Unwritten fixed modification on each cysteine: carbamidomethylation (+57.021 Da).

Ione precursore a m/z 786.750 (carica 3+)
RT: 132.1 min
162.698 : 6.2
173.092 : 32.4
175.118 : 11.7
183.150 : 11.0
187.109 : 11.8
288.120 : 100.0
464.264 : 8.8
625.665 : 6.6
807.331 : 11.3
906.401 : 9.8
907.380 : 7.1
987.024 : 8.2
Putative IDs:
1) TADVPIVGDVRDVLTDLDAAFR 0.60
Matched peaks: 288.120 is b3, 173.092 is b2, 175.118 is y1, 464.264 is y4

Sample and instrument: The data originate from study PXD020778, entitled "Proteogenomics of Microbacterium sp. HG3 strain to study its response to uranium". Taxonomy: Microbacterium sp. Sample details: strain: HG3. The digest was prepared with trypsin. Instrument = Q Exactive HF.